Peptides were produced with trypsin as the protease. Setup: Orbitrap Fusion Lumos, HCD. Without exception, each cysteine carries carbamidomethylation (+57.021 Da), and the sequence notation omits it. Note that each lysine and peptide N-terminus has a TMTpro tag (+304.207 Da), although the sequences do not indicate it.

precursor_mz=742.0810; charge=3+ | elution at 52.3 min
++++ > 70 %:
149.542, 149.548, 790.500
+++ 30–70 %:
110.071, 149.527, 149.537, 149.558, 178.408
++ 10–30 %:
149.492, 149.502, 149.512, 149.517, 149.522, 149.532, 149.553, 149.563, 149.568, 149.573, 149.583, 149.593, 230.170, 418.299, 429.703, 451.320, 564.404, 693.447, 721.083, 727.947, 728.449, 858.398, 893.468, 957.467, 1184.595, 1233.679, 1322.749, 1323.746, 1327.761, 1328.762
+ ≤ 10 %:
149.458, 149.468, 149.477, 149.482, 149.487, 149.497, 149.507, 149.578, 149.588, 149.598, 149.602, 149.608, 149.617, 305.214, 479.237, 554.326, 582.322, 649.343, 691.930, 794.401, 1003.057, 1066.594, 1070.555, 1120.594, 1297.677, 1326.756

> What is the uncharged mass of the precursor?
The value is 2223.221 Da, the product of (m/z − 1.00728) and 3.

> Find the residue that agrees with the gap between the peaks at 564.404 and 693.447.
Peak-to-peak difference 129.043; matches glutamate (E), residue mass 129.043.

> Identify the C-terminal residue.
Lysine [K].

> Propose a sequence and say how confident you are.
GGYM(ox)EVINLHPEIK [99%]

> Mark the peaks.
110.071,imm. H
305.214,tag ion
451.320,y1
554.326,a3
564.404,y2
582.322,b3
693.447,y3
790.500,y4
794.401,b5-CH4SO
858.398,b5
893.468,b6-CH4SO
957.467,b6
1070.555,b7
1120.594,b8-CH4SO
1184.595,b8
1233.679,b9-CH4SO
1297.677,b9

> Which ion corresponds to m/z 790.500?
Assignment for m/z 790.500: y4, i.e. the last 4 residues (PEIK), charge 1+.

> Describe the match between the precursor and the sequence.
Theory gives m/z 742.0812; the error is then -0.3 ppm.

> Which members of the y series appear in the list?
y1, y2, y3 and y4.

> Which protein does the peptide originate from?
Alanine aminotransferase 2 (GPT2, Q8TD30), residues 351 to 364.